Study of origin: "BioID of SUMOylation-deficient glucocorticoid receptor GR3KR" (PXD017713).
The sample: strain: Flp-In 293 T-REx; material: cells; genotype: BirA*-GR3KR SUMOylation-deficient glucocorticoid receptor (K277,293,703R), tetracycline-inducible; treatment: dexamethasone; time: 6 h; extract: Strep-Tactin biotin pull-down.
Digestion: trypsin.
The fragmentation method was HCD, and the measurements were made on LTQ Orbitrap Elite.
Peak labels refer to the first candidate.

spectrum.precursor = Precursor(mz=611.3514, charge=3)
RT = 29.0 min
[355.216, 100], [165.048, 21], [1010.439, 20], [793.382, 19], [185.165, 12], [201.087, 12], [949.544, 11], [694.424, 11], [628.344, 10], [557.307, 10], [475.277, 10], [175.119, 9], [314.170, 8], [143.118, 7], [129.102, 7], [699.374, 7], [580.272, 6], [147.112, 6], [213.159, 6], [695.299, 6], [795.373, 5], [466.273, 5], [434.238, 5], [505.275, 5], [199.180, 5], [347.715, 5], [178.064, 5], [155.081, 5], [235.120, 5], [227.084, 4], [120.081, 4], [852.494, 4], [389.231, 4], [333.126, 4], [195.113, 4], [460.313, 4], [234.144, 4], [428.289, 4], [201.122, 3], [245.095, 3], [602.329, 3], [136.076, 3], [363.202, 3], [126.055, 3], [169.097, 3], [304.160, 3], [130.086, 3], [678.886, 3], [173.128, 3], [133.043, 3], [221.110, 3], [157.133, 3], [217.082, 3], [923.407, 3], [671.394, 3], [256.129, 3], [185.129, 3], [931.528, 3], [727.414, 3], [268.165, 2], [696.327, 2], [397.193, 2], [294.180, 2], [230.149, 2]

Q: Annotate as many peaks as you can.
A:
y1	147.112
y2	234.144
y4	460.313
y6	694.424
y6++	347.715
y8	852.494
y9	949.544
y9++	475.277
y14++	678.886
y15++	727.414
b2	185.129
y1-H2O	129.102
y1-NH3	130.086
y7-H2O++	389.231
y9-H2O	931.528
y9-H2O++	466.273
a2	157.133

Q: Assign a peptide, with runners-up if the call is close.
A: LAPPPPPAAAPGTPHLLSK (very strong, 99%)

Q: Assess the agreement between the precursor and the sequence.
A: The m/z should be 611.3525 in theory, so the error is -1.8 ppm.

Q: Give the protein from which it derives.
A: Probable fibrosin-1 (FBRS, Q9HAH7), residues 409 to 427.